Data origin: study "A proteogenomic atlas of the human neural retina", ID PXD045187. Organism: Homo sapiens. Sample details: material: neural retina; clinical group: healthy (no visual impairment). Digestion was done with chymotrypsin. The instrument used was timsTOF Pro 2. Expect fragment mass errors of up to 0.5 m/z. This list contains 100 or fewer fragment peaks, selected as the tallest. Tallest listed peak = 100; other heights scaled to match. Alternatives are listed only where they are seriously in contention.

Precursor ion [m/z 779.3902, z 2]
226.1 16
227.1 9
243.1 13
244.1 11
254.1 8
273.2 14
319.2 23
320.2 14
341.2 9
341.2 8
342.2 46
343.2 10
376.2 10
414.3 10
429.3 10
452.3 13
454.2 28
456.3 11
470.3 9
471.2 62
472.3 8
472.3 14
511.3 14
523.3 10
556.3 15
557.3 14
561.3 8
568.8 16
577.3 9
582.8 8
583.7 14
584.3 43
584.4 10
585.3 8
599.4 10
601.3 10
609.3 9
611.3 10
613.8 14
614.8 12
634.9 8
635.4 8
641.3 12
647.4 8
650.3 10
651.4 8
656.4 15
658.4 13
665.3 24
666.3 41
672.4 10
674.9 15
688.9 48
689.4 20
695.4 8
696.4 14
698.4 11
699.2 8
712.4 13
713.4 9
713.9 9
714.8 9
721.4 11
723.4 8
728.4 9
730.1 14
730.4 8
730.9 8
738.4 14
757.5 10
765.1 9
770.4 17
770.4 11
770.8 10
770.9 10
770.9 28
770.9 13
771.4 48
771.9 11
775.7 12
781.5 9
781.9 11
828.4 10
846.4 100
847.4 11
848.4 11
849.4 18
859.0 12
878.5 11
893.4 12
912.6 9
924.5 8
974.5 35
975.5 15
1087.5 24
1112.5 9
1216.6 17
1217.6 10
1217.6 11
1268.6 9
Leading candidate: NQVEIKPEMIGHY
ID confidence: 0.99
PTMs: none
Elemental formula: C69H108N18O21S
Monoisotopic mass: 1556.7657 Da
Error: +0.1 ppm
Matched intensity: 39%
Bonds covered: 8 of 12
Protein's organism: Homo sapiens
Observed mass: 1556.766 Da
Order not fixed by the main ion series: N1-Q2, P7-I10
Assigned peaks: 319.2 -> y2, 376.2 -> y3, 846.4 -> y7, 974.5 -> y8, 1087.5 -> y9, 1216.6 -> y10, 658.4 -> y11++, 243.1 -> b2, 342.2 -> b3, 471.2 -> b4, 584.3 -> b5, 712.4 -> b6, 688.9 -> b12++, 828.4 -> y7-H2O, 226.1 -> b2-NH3, 454.2 -> b4-NH3, 695.4 -> b6-NH3, 556.3 -> a5, 770.4 -> parent-H2O++, 472.3 -> b4 isotope, 847.4 -> y7 isotope, 975.5 -> y8 isotope, 1217.6 -> y10 isotope